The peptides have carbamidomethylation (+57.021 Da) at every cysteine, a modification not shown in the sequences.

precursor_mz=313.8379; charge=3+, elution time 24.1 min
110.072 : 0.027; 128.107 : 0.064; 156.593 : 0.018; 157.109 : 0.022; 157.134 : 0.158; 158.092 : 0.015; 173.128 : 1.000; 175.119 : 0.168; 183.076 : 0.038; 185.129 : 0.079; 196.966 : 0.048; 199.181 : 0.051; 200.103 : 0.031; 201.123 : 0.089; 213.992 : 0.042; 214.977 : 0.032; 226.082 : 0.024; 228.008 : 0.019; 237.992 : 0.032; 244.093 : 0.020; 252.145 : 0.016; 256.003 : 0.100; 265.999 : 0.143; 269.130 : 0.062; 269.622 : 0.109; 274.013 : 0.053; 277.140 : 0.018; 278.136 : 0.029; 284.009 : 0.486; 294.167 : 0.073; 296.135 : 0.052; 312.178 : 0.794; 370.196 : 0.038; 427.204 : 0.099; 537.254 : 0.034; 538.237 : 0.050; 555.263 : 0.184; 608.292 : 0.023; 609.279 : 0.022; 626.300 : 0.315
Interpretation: SLIAQDHR
Chance of being right: 99%
Close rivals: -
Calculated monoisotopic mass: 938.4934 Da; Precursor error: -1.6 ppm; Bonds covered: 6 of 7; From protein: Rho guanine nucleotide exchange factor 10 (ARHGEF10, O15013); Organism: Homo sapiens
Peak annotations: 110.072 is H immonium; 156.593 is y2²⁺; 157.109 is y1-H2O; 157.134 is int. IA-CO; 158.092 is y1-NH3; 173.128 is a2; 175.119 is y1; 185.129 is int. IA; 200.103 is int. AQ; 201.123 is b2; 244.093 is int. QD; 269.130 is y4-H2O²⁺; 269.622 is y4-NH3²⁺; 278.136 is y4²⁺; 294.167 is y2-H2O; 312.178 is y2; 370.196 is y6²⁺; 427.204 is y3; 537.254 is y4-H2O; 538.237 is y4-NH3; 555.263 is y4; 608.292 is y5-H2O; 609.279 is y5-NH3; 626.300 is y5

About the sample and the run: The sample was taken from Homo sapiens. Digest: trypsin. For these spectra the fragmentation method was HCD.